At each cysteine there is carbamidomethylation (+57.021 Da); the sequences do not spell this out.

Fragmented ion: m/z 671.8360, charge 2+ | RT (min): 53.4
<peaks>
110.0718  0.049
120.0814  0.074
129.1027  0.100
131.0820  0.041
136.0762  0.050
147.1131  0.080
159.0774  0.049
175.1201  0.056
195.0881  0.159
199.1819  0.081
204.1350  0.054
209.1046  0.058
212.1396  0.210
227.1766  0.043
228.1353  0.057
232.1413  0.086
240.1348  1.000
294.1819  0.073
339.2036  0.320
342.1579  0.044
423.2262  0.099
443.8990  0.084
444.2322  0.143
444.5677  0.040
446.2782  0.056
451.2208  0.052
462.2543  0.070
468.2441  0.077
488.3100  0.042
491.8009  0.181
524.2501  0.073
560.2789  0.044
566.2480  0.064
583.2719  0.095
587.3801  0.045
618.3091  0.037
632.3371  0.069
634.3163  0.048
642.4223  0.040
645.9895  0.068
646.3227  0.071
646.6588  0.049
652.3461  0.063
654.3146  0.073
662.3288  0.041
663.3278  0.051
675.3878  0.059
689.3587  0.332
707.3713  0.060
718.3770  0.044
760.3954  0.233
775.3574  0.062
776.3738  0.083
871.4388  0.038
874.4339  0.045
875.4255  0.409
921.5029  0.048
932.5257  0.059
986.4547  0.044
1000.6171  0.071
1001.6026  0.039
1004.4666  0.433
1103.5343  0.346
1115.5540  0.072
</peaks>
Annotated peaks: 175.1201: y1 +R; 232.1413: y2 +G; 446.2782: y4 +TL; 632.3371: y6 +GE; 689.3587: y7 +G; 760.3954: y8 +A; 875.4255: y9 +D; 1004.4666: y10 +E; 1103.5343: y11 +V; 240.1348: b2 +[+26.0157]-VN; 339.2036: b3 +V; 468.2441: b4 +E; 583.2719: b5 +D; 654.3146: b6 +A; 986.4547: y10-H2O; 451.2208: b4-NH3; 566.2480: b5-NH3; 212.1396: a2; 663.3278: prec-NH3²⁺
Assignment: [+26.0157]-VNVEDAGGETLGR
Estimated probability: 0.85
Alternative assignments: something unlisted, probability 0.15
Mods: an acetaldehyde adduct on the N-terminus
Error: +3.7 ppm
Backbone bonds with an ion: 9 of 12
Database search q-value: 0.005

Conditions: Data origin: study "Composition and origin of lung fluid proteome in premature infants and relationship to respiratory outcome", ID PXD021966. The origin of the sample is Homo sapiens. Conditions of this sample: material: tracheal aspirate; clinical group: intubated premature infant with lung injury. Enzymatic digestion was performed using trypsin. The peptide ions were fragmented by HCD; the mass spectrometer was Q Exactive.